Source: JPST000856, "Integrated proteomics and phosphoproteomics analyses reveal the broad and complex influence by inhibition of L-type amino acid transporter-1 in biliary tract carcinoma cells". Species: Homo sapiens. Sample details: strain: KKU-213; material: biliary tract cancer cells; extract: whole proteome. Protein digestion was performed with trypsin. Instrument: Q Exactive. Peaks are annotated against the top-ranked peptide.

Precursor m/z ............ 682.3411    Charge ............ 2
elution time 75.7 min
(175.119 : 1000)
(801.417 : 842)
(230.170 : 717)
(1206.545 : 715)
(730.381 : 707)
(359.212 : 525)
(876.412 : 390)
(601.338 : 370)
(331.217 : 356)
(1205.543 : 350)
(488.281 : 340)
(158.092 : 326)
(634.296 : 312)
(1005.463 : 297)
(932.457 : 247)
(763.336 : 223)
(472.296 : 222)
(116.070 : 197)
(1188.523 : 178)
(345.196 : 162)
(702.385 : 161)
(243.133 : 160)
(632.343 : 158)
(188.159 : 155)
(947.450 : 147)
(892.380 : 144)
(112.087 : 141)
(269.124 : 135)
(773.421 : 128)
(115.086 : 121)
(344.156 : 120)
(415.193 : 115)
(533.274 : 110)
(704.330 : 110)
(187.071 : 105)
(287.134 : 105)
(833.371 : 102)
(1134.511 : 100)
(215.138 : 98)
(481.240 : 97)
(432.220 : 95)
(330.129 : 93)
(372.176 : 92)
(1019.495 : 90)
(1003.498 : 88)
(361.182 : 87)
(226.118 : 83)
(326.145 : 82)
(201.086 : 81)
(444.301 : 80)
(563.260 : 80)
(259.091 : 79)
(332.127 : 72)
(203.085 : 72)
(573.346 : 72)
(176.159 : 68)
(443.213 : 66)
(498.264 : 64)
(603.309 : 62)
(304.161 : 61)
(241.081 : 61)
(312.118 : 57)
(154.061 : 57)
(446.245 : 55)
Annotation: 175.119 -> y1, 304.161 -> y2, 361.182 -> y3, 432.220 -> y4, 563.260 -> y5, 634.296 -> y6, 763.336 -> y7, 892.380 -> y8, 1005.463 -> y9, 359.212 -> b1, 472.296 -> b2, 601.338 -> b3, 730.381 -> b4, 801.417 -> b5, 932.457 -> b6, 1003.498 -> b7, 158.092 -> y1-NH3, 287.134 -> y2-NH3, 344.156 -> y3-NH3, 415.193 -> y4-NH3, 331.217 -> a1, 444.301 -> a2, 573.346 -> a3, 702.385 -> a4, 773.421 -> a5, 187.071 -> internal GE, 201.086 -> internal EA, 203.085 -> internal AM, 215.138 -> internal LE-CO, 241.081 -> internal EE-H2O, 243.133 -> internal LE, 259.091 -> internal EE, 312.118 -> internal EEA-H2O, 330.129 -> internal EEA, 332.127 -> internal EAM, 372.176 -> internal LEE, 443.213 -> internal LEEA, 112.087 -> imm(R-NH3), 230.170 -> cleaved tag
Rank 1: [TMT6plex]-ELEEAMAGER
How sure: almost certain, 99%
Also possible: none
PTMs: a TMT 6/10/11-plex tag on the N-terminus; Precursor error: +1.8 ppm; Backbone bonds with an ion: 9 of 9; Species: Homo sapiens; Neutral mass: 1362.668 Da; Residues the ladder does not order: none